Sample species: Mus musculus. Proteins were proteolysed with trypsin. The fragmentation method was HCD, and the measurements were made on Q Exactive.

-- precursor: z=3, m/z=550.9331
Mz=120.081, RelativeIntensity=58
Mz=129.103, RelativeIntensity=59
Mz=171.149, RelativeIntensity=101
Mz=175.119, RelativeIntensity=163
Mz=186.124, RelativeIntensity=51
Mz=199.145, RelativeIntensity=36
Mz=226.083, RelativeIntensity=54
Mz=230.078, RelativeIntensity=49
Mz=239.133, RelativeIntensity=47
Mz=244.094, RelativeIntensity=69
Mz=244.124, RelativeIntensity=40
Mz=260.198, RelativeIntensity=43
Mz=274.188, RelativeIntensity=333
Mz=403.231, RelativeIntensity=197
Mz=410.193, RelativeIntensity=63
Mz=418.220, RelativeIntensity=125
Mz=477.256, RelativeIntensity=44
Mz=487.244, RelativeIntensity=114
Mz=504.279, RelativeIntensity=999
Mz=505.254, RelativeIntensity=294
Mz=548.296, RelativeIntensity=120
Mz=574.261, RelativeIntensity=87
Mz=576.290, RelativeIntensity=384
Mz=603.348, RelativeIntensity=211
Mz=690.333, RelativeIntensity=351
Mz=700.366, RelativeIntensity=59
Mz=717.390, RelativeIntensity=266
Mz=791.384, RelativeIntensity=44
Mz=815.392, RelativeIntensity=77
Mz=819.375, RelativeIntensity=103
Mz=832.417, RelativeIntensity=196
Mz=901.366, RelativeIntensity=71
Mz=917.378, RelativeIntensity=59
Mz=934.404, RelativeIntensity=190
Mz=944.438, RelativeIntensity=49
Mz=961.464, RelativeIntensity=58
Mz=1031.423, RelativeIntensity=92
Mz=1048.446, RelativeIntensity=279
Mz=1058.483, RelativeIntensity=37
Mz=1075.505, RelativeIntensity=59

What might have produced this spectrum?
RFNSANEDNVTQ(deam)VR (0.99)

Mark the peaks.
y1 = 175.119, y2 = 274.188, y3 = 403.231, y4 = 504.279, y5 = 603.348, y6 = 717.390, y7 = 832.417, y8 = 961.464, y9 = 1075.505, b3 = 418.220, b4 = 505.254, b5 = 576.290, b6 = 690.333, b7 = 819.375, b7²⁺ = 410.193, b8 = 934.404, b9 = 1048.446, b10²⁺ = 574.261, y6-NH3 = 700.366, y7-NH3 = 815.392, y8-NH3 = 944.438, y9-NH3 = 1058.483, b4-H2O = 487.244, b4-H2O²⁺ = 244.124, b8-NH3 = 917.378, b9-NH3 = 1031.423, a4 = 477.256, a5 = 548.296, a7 = 791.384, int NE-H2O = 226.083, int DN = 230.078, int NE = 244.094, imm. F = 120.081

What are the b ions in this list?
b3, b4, b5, b6, b7, b8, b9 and b10.